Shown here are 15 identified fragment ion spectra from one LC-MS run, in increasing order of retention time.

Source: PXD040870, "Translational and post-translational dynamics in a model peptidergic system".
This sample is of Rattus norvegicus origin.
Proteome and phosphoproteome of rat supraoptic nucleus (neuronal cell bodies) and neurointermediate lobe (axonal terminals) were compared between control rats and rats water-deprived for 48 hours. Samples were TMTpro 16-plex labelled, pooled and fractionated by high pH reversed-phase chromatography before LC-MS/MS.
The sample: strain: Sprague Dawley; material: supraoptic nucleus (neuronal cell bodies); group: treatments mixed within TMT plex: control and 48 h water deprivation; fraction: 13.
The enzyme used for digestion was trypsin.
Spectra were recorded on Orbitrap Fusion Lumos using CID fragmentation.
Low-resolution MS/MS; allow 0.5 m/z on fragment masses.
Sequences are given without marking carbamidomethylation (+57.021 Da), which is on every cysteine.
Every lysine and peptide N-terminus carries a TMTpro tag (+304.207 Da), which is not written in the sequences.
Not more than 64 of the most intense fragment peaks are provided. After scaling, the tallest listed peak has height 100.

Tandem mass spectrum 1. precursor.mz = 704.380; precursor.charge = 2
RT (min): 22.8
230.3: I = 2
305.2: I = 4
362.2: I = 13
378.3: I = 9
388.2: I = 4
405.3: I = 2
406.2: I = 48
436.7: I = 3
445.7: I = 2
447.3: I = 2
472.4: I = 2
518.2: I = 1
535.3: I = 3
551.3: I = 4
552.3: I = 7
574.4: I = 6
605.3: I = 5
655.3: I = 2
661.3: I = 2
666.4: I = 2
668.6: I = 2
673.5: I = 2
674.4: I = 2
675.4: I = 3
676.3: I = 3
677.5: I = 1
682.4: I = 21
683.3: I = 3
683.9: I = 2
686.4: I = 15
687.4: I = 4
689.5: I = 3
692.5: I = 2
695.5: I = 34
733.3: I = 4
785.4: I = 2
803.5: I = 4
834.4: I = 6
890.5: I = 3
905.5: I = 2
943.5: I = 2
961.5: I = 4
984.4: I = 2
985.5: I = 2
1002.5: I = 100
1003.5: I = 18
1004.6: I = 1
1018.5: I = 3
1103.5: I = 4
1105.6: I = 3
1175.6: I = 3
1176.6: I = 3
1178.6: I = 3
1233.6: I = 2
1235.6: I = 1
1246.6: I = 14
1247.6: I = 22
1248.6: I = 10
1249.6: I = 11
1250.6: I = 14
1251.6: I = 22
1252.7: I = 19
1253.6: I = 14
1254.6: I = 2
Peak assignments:
- 1002.5: y11
- 406.2: b1
- 695.5: p-18(2+)
- 1003.5: y11 iso1
- 378.3: a1
- 574.4: b3
- 834.4: y9
- 605.3: y7
- 803.5: b5
- 961.5: b7
- 733.3: y8
- 1176.6: b10
- 675.4: b4
- 1018.5: b8
- 890.5: b6
- 1105.6: b9
- 1233.6: b11
- 447.3: y5
- 905.5: y10
- 785.4: b5-18
- 943.5: b7-18
First choice: TPATQSAGSAGR, very strong, 99%

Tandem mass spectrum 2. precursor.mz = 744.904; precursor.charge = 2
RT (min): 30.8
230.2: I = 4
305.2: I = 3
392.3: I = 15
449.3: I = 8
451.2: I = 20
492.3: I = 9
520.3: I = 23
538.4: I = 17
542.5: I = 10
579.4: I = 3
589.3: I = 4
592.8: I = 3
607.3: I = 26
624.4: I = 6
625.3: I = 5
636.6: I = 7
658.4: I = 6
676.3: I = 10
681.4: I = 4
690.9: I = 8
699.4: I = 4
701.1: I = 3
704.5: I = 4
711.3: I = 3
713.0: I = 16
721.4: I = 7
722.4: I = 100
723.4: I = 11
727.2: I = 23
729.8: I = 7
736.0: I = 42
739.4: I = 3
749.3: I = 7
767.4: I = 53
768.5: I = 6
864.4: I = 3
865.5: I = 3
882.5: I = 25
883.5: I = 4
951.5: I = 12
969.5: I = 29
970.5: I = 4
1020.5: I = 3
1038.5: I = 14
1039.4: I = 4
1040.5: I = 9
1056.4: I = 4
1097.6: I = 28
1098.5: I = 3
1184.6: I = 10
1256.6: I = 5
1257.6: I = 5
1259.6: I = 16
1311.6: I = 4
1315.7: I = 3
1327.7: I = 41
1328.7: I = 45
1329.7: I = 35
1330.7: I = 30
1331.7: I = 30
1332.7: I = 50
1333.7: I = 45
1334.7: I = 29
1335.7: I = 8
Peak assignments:
- 722.4: y4
- 767.4: b5
- 736.0: p-18(2+)
- 969.5: y6
- 1097.6: y8
- 607.3: b4
- 882.5: y5
- 520.3: b3
- 451.2: y1
- 538.4: y2
- 392.3: b1
- 1038.5: b8
- 951.5: b7
- 723.4: y4 iso1
- 492.3: a3
- 1040.5: y7
- 449.3: b2
- 749.3: b5-18
- 768.5: b5 iso1
- 970.5: y6 iso1
- 883.5: y5 iso1
- 1039.4: b8 iso1
- 589.3: b4-18
- 704.5: y4-18
- 739.4: a5
- 1020.5: b8-18
- 579.4: a4
- 865.5: y5-17
- 864.4: b6
- 1098.5: y8 iso1
First choice: SGASCPSSK, very strong, 99%

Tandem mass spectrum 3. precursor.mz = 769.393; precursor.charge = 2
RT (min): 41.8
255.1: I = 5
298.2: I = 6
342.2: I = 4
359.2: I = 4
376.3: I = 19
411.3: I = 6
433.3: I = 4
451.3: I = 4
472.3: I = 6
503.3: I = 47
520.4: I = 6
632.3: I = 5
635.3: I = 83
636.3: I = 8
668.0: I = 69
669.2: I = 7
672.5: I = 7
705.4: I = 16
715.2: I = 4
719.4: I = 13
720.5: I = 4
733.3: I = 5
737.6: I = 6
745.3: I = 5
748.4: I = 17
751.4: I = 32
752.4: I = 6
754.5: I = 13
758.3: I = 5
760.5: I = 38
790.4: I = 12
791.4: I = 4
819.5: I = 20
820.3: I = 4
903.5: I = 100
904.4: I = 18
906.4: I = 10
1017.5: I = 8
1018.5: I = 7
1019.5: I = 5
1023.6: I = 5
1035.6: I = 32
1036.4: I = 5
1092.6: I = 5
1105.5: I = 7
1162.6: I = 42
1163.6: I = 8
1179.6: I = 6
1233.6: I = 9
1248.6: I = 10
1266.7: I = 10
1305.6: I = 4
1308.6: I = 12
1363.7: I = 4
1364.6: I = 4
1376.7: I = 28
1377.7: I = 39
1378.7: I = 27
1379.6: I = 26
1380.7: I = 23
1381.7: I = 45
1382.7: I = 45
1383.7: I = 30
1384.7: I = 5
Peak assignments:
- 903.5: y9
- 635.3: b4
- 503.3: y5
- 1162.6: y12
- 760.5: p-18(2+)
- 1035.6: b8
- 819.5: b6
- 376.3: b1
- 904.4: y9 iso1
- 748.4: b5
- 719.4: y7
- 790.4: y8
- 1266.7: b11
- 906.4: b7
- 1248.6: b11-18
- 1017.5: b8-18
- 636.3: b4 iso1
- 1163.6: y12 iso1
- 1105.5: y11
- 520.4: b3
- 1179.6: b10
- 1036.4: b8 iso1
- 255.1: y2-17
- 1092.6: b9
- 632.3: y6
- 820.3: b6 iso1
- 342.2: y3-17
- 433.3: b2
- 1364.6: b12 iso1
- 1363.7: b12
- 359.2: y3
- 791.4: y8 iso1
First choice: AGSDLASEGSSPR, very strong, 99%

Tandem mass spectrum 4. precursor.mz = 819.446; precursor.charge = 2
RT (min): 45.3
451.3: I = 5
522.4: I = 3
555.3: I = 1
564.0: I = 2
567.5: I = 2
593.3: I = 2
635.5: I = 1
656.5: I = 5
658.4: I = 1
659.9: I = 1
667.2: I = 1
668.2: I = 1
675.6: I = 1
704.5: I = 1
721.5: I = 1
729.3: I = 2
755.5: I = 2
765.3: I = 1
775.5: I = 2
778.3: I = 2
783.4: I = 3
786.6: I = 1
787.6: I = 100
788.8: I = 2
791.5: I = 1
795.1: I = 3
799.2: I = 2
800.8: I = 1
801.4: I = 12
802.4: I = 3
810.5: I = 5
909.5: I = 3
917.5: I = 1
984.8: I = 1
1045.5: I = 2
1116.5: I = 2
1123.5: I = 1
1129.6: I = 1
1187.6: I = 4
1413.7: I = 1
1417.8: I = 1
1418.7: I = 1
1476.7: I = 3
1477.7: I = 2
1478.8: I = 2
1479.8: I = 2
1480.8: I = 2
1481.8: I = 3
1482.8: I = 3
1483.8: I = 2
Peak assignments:
- 451.3: y1
- 810.5: p-18(2+)
- 1187.6: b9
- 522.4: y2
- 909.5: y6
- 729.3: b4
- 1116.5: b8
- 593.3: y3
- 1045.5: b7
- 917.5: b6
- 721.5: y4
First choice: GM(ox)GYSTQAAK, strong, 90%

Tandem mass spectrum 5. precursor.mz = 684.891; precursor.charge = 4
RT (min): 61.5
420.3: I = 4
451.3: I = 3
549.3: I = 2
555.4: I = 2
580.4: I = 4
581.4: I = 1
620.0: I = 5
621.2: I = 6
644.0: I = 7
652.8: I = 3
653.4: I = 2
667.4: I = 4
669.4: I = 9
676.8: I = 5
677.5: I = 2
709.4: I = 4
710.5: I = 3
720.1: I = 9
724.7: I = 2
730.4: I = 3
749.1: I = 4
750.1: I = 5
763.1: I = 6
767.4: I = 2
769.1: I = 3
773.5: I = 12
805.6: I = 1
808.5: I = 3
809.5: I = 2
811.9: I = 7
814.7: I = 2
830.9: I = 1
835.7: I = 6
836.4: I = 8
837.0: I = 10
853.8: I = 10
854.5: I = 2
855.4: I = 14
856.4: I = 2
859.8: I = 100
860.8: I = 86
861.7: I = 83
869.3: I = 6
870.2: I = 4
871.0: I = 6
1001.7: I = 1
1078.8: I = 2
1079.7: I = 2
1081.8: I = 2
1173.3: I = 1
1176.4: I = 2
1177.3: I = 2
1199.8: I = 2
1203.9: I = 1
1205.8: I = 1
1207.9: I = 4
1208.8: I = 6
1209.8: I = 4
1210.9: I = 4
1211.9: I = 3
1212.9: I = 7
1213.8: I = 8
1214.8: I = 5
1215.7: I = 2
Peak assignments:
- 773.5: y11(3+)
- 720.1: b10(3+)
- 750.1: y7(2+)
- 420.3: b1
- 749.1: b7(2+)
- 709.4: y3
- 580.4: y2
- 451.3: y1
- 808.5: y4
- 814.7: y8(2+)
- 549.3: b2
- 809.5: y4 iso1
- 581.4: y2 iso1
First choice: DEQKEEEKVEEK, strong, 90%

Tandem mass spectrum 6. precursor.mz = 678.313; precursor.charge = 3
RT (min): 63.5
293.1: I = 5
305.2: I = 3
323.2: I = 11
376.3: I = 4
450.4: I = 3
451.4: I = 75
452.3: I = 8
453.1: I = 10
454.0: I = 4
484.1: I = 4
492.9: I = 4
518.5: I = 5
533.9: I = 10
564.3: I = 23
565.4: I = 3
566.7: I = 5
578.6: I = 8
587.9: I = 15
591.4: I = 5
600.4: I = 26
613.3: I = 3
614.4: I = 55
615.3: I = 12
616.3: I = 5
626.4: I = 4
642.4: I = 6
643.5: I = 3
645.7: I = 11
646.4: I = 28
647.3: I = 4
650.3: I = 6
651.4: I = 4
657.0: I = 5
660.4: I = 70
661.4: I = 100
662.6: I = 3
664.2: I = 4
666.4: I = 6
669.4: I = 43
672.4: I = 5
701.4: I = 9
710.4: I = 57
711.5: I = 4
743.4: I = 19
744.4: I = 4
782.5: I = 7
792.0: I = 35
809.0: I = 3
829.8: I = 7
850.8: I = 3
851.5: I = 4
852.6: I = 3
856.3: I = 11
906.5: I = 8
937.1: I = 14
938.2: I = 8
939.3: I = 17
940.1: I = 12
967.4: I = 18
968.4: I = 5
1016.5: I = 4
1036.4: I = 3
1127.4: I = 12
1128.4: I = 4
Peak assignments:
- 451.4: y1
- 710.4: b9(2+)
- 614.4: y2
- 792.0: b10(2+)
- 564.3: b7(2+)
- 743.4: y3
- 967.4: b6
- 615.3: y2 iso1
- 1127.4: b7
- 645.7: b8(2+)
- 533.9: y5(2+)
- 701.4: b9-18(2+)
- 906.5: y4
- 452.3: y1 iso1
- 968.4: b6 iso1
- 1128.4: b7 iso1
- 744.4: y3 iso1
- 626.4: y7(2+)
First choice: SCDDGQCYEYK, very strong, 99%

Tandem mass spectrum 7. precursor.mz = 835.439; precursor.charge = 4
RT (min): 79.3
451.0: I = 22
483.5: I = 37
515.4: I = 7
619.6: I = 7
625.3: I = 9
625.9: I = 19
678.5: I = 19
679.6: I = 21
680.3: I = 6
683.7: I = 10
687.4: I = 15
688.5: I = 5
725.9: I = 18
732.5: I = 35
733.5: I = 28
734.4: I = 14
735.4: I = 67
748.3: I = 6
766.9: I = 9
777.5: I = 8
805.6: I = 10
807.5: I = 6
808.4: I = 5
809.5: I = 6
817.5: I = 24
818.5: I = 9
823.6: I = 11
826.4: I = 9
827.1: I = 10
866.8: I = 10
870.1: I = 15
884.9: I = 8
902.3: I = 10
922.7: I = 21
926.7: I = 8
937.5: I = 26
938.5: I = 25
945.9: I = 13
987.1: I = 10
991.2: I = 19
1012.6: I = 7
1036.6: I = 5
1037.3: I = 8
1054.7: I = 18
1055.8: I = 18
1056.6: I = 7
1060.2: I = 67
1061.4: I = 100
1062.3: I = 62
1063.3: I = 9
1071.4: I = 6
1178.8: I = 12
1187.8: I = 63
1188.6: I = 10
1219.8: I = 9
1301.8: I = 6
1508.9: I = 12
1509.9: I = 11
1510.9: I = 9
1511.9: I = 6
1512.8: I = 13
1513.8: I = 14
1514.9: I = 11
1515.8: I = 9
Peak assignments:
- 735.4: y13-18(2+)
- 1187.8: y22(2+)
- 483.5: b3(2+)
- 937.5: a3
- 451.0: y8(2+)
- 922.7: y17(2+)
- 991.2: b13(2+)
- 1055.8: b24(3+)
- 687.4: y6
- 870.1: b11(2+)
- 1178.8: y22-18(2+)
- 987.1: y18(2+)
- 826.4: y7-17
- 884.9: b19(3+) or y16-18(2+)
- 926.7: b12(2+)
- 1012.6: y9-17
- 515.4: y9(2+)
- 619.6: b6(2+)
- 748.3: b8(2+)
- 680.3: y12(2+)
- 1301.8: y24(2+)
- 688.5: y6 iso1
First choice: KLDGTNEEGDAIELSEEGRPVQTSR, very strong, 99%

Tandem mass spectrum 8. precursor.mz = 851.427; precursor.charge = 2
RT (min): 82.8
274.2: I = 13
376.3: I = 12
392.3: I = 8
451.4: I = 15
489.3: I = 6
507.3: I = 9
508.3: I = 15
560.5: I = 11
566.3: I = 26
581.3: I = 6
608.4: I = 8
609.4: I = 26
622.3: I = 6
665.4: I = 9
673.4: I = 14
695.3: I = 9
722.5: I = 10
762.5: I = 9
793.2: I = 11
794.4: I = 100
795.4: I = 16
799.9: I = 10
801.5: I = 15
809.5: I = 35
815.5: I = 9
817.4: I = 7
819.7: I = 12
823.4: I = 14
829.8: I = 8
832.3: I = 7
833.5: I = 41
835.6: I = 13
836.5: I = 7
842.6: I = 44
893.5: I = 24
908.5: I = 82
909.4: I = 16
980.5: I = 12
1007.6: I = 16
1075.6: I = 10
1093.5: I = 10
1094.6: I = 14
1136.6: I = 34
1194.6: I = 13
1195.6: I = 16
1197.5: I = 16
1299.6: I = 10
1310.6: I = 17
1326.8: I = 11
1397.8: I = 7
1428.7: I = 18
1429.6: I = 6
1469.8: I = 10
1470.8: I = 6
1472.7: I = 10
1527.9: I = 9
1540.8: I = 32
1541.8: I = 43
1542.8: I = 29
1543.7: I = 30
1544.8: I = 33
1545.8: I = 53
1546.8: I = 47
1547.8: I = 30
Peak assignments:
- 794.4: y6
- 908.5: b5
- 842.6: p-18(2+)
- 1136.6: b7
- 566.3: y4
- 1428.7: b9
- 1310.6: y10
- 909.4: y7
- 1007.6: b6
- 795.4: y6 iso1
- 1197.5: y9
- 274.2: y2
- 1299.6: b8
- 695.3: y5
- 665.4: b3
- 392.3: b1
- 1429.6: b9 iso1
First choice: SLCQDVEYEVR, very strong, 99%

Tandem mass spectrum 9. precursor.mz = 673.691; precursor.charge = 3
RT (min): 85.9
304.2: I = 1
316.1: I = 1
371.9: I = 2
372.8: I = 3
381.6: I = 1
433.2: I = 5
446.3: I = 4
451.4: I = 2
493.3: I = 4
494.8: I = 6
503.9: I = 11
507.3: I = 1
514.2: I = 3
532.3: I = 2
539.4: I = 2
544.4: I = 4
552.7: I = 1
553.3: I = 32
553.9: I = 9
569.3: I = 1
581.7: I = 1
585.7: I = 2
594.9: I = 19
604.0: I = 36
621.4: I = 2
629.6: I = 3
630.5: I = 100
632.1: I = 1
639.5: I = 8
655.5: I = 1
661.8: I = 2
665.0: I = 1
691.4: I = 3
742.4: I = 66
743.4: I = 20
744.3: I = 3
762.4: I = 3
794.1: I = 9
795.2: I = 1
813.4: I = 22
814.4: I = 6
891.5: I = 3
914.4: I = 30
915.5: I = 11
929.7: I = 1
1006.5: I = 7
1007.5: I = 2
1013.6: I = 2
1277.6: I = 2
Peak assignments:
- 630.5: b10-18(2+)
- 742.4: y6
- 604.0: b9(2+)
- 553.3: b8(2+)
- 914.4: y8
- 813.4: y7
- 743.4: y6 iso1
- 594.9: b9-18(2+)
- 503.9: b7(2+)
- 915.5: y8 iso1
- 794.1: b13(2+)
- 639.5: b10(2+)
- 1006.5: b7
- 433.2: y3
- 493.3: b2
- 446.3: b6(2+)
- 544.4: b8-18(2+)
- 762.4: b5
- 629.6: y11(2+)
- 891.5: b6
- 691.4: b4
- 514.2: y4-18
- 1277.6: b10
- 371.9: y6(2+)
- 532.3: y4
- 1007.5: b7 iso1
- 1013.6: y9
- 304.2: y2
First choice: STPTAEDVTAPLVEER, very strong, 99%

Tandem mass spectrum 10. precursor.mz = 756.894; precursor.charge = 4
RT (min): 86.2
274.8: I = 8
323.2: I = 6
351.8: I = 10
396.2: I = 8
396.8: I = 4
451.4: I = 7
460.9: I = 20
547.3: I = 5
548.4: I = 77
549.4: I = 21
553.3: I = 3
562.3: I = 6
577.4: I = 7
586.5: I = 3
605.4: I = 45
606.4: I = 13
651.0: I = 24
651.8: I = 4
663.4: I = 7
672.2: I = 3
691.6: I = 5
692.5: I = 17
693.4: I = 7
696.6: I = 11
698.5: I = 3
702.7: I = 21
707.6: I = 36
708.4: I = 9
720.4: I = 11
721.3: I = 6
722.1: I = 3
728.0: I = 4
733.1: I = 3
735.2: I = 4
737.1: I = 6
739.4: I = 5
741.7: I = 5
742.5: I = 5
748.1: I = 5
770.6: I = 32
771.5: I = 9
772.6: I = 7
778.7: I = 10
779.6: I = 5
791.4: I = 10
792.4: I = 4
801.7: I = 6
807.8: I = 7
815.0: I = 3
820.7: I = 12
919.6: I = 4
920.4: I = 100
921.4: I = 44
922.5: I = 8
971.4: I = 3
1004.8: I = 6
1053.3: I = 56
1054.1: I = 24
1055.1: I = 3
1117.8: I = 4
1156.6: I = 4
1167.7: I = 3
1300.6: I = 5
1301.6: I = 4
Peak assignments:
- 920.4: b7
- 548.4: y2
- 1053.3: y17(2+)
- 605.4: y3
- 921.4: b7 iso1
- 549.4: y2 iso1
- 460.9: b7(2+)
- 692.5: y4
- 606.4: y3 iso1
- 720.4: b5
- 791.4: b6
- 396.2: b6(2+)
- 274.8: y2(2+)
- 451.4: y1
- 693.4: y4 iso1
- 663.4: b4
- 562.3: b3
- 721.3: b5 iso1
- 728.0: b12-18(2+)
- 792.4: b6 iso1
First choice: EGATGAEPPQTETTSESLELSGPK, strong, 90%

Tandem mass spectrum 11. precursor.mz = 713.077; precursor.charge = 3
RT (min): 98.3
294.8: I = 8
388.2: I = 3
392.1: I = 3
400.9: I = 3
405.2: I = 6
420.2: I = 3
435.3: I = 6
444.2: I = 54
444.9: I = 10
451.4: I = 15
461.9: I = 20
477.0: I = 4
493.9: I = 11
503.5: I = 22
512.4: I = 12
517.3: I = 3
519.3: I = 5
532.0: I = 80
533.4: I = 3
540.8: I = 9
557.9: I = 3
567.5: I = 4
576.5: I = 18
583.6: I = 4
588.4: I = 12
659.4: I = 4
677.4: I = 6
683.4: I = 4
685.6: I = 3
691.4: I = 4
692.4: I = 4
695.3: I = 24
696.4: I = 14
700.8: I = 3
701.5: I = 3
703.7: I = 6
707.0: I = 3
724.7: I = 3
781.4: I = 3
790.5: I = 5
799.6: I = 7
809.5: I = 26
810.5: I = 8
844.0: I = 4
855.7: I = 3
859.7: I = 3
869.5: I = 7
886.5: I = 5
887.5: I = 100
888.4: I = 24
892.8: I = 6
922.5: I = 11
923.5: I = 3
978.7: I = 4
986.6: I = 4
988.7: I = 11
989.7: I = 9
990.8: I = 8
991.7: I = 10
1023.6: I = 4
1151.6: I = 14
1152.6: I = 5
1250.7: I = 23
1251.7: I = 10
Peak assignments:
- 887.5: y5
- 532.0: b7-18(2+)
- 809.5: b4
- 888.4: y5 iso1
- 1250.7: b9
- 461.9: b5(2+)
- 576.5: b8(2+)
- 451.4: y1
- 1151.6: b8
- 588.4: y2
- 512.4: b6(2+)
- 922.5: b5
- 493.9: y6(2+)
- 1251.7: b9 iso1
- 540.8: b7(2+)
- 810.5: b4 iso1
- 294.8: y2(2+)
- 869.5: y5-18
- 790.5: y4
- 1152.6: b8 iso1
- 1023.6: b6
- 844.0: b13(2+)
- 986.6: y6
- 557.9: y8(2+)
- 533.4: b2
- 420.2: b1
- 923.5: b5 iso1
First choice: DLYLLTGAVPSDHK, very strong, 99%

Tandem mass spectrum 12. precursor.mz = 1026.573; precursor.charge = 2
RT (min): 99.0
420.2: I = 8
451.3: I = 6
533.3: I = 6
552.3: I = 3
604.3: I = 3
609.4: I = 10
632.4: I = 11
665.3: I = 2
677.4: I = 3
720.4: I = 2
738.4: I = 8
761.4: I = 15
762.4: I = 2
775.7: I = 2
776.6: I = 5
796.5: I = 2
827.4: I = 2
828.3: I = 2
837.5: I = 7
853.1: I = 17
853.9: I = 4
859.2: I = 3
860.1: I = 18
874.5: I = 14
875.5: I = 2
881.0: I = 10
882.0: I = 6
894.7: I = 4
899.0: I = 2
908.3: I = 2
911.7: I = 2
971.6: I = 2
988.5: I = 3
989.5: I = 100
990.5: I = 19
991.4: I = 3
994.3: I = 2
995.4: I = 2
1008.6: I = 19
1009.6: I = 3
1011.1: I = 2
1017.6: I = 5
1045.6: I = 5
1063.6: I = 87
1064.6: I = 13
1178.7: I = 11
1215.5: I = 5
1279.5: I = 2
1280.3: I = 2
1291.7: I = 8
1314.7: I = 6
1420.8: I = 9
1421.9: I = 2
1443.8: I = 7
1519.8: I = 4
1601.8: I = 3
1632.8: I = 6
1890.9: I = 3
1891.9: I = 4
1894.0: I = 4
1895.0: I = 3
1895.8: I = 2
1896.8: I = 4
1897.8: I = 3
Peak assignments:
- 989.5: b6
- 1063.6: y7
- 990.5: b6 iso1
- 761.4: b4
- 874.5: b5
- 1064.6: y7 iso1
- 1178.7: y8
- 632.4: b3
- 609.4: y3
- 1420.8: y10
- 420.2: b1
- 738.4: y4
- 1291.7: y9
- 837.5: y5
- 1443.8: b10
- 451.3: y1
- 533.3: b2
- 1314.7: b9
- 1632.8: y12
- 1045.6: y7-18
- 1017.6: p-18(2+)
- 1215.5: b8
- 1519.8: y11
- 1601.8: b12
- 552.3: y2
- 604.3: a3
- 971.6: b6-18
- 720.4: y4-18
- 1421.9: y10 iso1
- 875.5: b5 iso1
- 762.4: b4 iso1
First choice: DLVELDPEVEGTK, very strong, 99%

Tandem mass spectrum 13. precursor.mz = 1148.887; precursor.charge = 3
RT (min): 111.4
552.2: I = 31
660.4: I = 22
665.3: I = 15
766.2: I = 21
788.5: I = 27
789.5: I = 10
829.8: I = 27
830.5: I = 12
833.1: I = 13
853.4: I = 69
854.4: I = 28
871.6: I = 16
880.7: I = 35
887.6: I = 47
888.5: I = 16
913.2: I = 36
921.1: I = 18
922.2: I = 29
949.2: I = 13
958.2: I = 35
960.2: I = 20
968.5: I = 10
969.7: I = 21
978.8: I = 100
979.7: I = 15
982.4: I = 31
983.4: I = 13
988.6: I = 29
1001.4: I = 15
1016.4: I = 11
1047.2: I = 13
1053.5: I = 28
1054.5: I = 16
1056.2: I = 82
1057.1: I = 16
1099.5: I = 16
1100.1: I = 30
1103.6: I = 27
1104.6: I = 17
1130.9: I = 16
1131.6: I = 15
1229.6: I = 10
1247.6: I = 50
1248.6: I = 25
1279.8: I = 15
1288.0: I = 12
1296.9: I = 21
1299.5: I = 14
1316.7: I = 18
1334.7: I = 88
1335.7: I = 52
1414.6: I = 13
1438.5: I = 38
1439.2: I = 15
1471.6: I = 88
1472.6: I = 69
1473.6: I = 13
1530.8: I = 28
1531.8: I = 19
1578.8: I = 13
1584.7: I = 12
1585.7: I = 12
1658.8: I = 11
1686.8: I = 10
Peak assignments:
- 978.8: b16-18(2+)
- 1471.6: y13
- 1334.7: b10
- 1056.2: y19(2+)
- 853.4: y7
- 1472.6: y13 iso1
- 1335.7: b10 iso1
- 1247.6: b9
- 887.6: b5
- 1438.5: b25-18(2+)
- 880.7: b14(2+)
- 958.2: y17(2+)
- 552.2: y4
- 982.4: y8
- 988.6: b6
- 922.2: b15-18(2+)
- 1530.8: b12
- 854.4: y7 iso1
- 1053.5: y9
- 788.5: b4
- 1103.6: b7
- 1248.6: b9 iso1
- 660.4: b3
- 1296.9: b22(2+)
- 1531.8: b12 iso1
- 1316.7: b10-18
- 1104.6: b7 iso1
- 888.5: b5 iso1
- 871.6: b14-18(2+)
- 1099.5: y20(2+)
- 1054.5: y9 iso1
- 1130.9: b19(2+)
- 1279.8: y24(2+)
- 665.3: y5
- 1299.5: y11
- 983.4: y8 iso1
- 1414.6: y12
- 1047.2: y19-18(2+)
- 1585.7: y14 iso1
- 1584.7: y14
- 1658.8: b13
- 1016.4: b17(2+)
- 789.5: b4 iso1
First choice: QQVQVTDGSSPVQTTIGDDMAESTLDFDR, very strong, 99%

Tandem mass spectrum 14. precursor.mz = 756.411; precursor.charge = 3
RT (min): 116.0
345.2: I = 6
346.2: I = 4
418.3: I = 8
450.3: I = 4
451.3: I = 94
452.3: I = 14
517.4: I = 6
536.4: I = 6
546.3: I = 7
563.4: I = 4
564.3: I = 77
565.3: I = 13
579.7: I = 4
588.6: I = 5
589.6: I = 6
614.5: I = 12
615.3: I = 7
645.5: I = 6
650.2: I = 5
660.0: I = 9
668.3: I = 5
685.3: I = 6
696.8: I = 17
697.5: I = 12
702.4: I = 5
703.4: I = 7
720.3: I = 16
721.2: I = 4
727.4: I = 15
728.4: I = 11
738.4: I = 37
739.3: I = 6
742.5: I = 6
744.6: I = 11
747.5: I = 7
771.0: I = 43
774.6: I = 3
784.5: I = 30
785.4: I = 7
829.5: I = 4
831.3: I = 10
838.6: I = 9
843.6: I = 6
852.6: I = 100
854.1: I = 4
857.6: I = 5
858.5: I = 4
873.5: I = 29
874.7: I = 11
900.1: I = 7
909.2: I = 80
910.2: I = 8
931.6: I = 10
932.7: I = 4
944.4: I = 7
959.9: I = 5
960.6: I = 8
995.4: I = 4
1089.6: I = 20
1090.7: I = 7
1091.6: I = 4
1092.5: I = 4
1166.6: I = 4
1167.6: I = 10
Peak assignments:
- 852.6: b12(2+)
- 451.3: y1
- 909.2: b13(2+)
- 564.3: y2
- 771.0: b11(2+)
- 784.5: y4
- 873.5: b5
- 1089.6: b7
- 727.4: y3
- 452.3: y1 iso1
- 565.3: y2 iso1
- 874.7: b5 iso1
- 931.6: y5
- 660.0: b9-18(2+)
- 960.6: b6
- 418.3: b1
- 785.4: y4 iso1
- 1090.7: b7 iso1
- 517.4: b2
- 932.7: y5 iso1
First choice: IVQDLSESCFGYLK, very strong, 99%

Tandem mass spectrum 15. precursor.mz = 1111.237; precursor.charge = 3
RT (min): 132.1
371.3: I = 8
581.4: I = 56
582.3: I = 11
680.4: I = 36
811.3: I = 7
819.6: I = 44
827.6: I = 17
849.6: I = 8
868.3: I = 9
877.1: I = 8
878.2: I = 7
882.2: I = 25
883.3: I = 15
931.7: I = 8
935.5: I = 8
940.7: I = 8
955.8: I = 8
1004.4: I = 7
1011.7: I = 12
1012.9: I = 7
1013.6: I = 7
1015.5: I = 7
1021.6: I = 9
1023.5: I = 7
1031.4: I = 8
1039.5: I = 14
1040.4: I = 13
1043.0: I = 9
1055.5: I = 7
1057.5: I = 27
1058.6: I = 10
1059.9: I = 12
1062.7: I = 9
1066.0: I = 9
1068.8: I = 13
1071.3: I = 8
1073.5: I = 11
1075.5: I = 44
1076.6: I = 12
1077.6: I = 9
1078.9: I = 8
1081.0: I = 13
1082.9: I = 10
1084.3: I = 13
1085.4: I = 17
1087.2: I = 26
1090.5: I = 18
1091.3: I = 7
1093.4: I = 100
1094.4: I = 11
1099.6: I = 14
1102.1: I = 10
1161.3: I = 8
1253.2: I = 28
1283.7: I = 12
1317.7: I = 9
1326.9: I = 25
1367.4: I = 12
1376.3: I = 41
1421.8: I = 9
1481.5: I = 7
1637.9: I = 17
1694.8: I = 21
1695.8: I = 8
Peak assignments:
- 581.4: y5
- 819.6: y14(2+)
- 1376.3: b24(2+)
- 680.4: y6
- 1253.2: b22(2+)
- 1326.9: b23(2+)
- 1694.8: b15
- 1637.9: y14
- 827.6: y7
- 1367.4: b24-18(2+)
- 1283.7: y11
- 582.3: y5 iso1
- 1073.5: b19-18(2+)
- 1082.9: b19(2+)
- 1421.8: b12
- 1317.7: b23-18(2+)
- 371.3: y3
- 940.7: y8
- 1695.8: b15 iso1
- 1481.5: b26(2+)
First choice: APSDSGPGTSFLGSEPAWDNNLFVPLPVR, strong, 90%